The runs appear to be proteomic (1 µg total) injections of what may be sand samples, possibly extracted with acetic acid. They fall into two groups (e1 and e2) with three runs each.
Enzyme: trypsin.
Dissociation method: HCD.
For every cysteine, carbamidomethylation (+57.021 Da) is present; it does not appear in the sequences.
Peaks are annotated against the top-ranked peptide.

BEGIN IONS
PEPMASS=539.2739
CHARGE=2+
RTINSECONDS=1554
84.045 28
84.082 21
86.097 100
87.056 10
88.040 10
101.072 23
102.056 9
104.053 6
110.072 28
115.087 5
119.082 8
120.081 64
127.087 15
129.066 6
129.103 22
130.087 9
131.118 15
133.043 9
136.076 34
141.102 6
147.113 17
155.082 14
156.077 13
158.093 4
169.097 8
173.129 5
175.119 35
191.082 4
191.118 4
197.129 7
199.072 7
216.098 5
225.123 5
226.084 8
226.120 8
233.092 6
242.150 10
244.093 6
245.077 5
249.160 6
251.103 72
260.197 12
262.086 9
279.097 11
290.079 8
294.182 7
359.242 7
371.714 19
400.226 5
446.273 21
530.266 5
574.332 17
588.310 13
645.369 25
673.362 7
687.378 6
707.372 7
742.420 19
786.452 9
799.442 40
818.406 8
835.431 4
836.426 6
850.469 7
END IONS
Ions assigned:
* 84.045 = imm(Q-17)
* 86.097 = imm(L/I)
* 88.040 = a1
* 101.072 = imm(Q)
* 127.087 = int(GP-28)
* 136.076 = imm(Y)
* 141.102 = int(PA-28)
* 155.082 = int(GP)
* 158.093 = y1-17
* 169.097 = int(PA)
* 175.119 = y1
* 216.098 = int(QS)
* 226.120 = int(GPA)
* 251.103 = a2
* 279.097 = b2
* 359.242 = y3
* 371.714 = y7(2+)
* 400.226 = y8(2+)
* 446.273 = y4
* 530.266 = precursor-18(2+)
* 574.332 = y5
* 645.369 = y6
* 742.420 = y7
* 799.442 = y8
Peptide call: DYGPAQSALR
Confidence in the match: almost certain, 99%
Modified residues: none
Formula: C46H72N14O16
Precursor mass error: +7.6 ppm
Intensity explained: 56%
Backbone bonds with an ion: 7 of 9
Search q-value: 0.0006
Measured neutral mass: 1076.533 Da